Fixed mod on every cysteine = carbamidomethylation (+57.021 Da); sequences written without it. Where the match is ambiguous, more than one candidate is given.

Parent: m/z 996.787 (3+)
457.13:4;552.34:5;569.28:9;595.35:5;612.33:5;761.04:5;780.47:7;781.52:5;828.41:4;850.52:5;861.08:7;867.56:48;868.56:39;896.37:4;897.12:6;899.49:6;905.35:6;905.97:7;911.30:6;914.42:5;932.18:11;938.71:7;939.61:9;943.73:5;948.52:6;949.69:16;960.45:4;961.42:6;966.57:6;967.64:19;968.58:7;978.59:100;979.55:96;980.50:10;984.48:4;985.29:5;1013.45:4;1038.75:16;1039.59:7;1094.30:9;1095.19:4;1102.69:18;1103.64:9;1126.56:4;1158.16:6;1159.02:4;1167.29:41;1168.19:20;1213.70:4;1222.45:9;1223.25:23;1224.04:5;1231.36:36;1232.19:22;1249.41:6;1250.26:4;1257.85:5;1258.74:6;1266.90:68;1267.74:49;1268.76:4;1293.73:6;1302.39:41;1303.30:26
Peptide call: AADQAAQEQAAAAAAEHQELNAGSDGHAER (prob. 99%)
Modifications: none; Formula: C119H186N42O49; Monoisotopic mass: 2987.3354 Da; Intensity explained: 38%; Neutral mass: 2987.339 Da
Ion assignments: [(1266.90, "y(25)++"), (867.56, "b(18)++"), (1302.39, "y(26)++"), (1167.29, "y(23)++"), (1231.36, "y(24)++"), (967.64, "y(19)++"), (1102.69, "y(22)++"), (1038.75, "y(21)++"), (949.69, "y(28)+++"), (932.18, "y(18)++ or b(19)++"), (569.28, "y(5)+"), (1222.45, "y(24)-H2O++ or y(24)-NH3++"), (861.08, "y(16)++"), (899.49, "y(9)+"), (457.13, "b(5)+"), (984.48, "b(10)+"), (828.41, "y(8)+"), (1013.45, "y(10)+")]

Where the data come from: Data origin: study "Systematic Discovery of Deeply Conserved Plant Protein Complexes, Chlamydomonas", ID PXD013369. Sample origin: Chlamydomonas reinhardtii. Experimental condition: run type: fraction series; material: whole cells; fraction: 50. Enzyme: trypsin. Peptide fragmentation: CID. Low-resolution MS/MS; allow 0.5 m/z on fragment masses.